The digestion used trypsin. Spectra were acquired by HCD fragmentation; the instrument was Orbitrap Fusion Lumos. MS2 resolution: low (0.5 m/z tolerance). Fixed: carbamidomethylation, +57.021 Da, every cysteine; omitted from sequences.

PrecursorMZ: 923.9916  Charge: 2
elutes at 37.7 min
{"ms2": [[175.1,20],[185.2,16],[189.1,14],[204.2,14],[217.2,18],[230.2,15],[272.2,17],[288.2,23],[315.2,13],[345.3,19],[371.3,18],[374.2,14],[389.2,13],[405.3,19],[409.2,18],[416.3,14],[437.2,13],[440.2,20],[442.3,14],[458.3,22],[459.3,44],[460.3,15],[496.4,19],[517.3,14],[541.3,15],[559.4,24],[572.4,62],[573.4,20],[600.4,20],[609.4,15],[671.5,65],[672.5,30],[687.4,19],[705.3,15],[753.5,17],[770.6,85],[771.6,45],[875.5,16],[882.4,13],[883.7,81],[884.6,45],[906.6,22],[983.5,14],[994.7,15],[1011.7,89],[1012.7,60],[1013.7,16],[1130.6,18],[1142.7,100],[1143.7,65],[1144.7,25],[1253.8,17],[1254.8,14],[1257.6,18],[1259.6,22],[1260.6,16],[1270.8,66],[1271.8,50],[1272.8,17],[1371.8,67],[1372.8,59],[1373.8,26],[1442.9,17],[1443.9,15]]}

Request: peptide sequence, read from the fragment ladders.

Precursor: m/z 923.9916; charge: 2+; neutral mass: 1845.969 Da.

y ions read from the C-terminal end; the starting point is water plus a proton (19.018):
y1 175.1: +156.1 = R
y2 288.2: +113.1 = L/I
y3 345.3: +57.1 = G
y4 459.3: +114.0 = N
y5 572.4: +113.1 = L/I
y6 671.5: +99.1 = V
y7 770.6: +99.1 = V
y8 883.7: +113.1 = L/I
y9 1011.7: +128.0 = K/Q
y10 1142.7: +131.0 = M
y11 1270.8: +128.1 = K/Q
y12 1371.8: +101.0 = T
y13 1442.9: +71.1 = A
Step from the last y ion to MH+: 404.1 = a gap, not read here

b-ion series, N-terminus onward, starting at 1.007 (a proton):
b2 189.1: +188.1 = possibly G + M, or S + T (order not shown)
b4 405.3: +216.2 = possibly D + T, or E + S (order not shown)
b 705.3: +300.0 = possibly H + Y, or N + W (order not shown)

Result: [gap 188.1][gap 216.2]AT(K/Q)M(K/Q)LVVLNGLR, incomplete where a mass is shown. I and L are not distinguished.

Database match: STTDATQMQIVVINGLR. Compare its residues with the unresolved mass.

Gap 188.1 -> ST (188.080)
Gap 216.2 -> TD (216.075)
Whole peptide: calculated 1845.962 Da, measured 1845.969.

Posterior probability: 99%
Fragment assignments: 175.1 is y1, 288.2 is y2, 345.3 is y3, 459.3 is y4, 572.4 is y5, 671.5 is y6, 770.6 is y7, 883.7 is y8, 1011.7 is y9, 1142.7 is y10, 1270.8 is y11, 1371.8 is y12, 1442.9 is y13, 189.1 is b2, 405.3 is b4, 705.3 is b7, 753.5 is y7-NH3, 994.7 is y9-NH3, 1253.8 is y11-NH3, 272.2 is b3-H2O, 458.3 is b5-H2O, 559.4 is b6-H2O, 687.4 is b7-H2O, 1257.6 is b12-H2O, 442.3 is y4-NH3 or y8 2+, 460.3 is y4 13C, 573.4 is y5 13C, 672.5 is y6 13C, 771.6 is y7 13C, 884.6 is y8 13C, 1012.7 is y9 13C, 1143.7 is y10 13C, 1254.8 is y11-NH3 13C, 1271.8 is y11 13C, 1372.8 is y12 13C, 1443.9 is y13 13C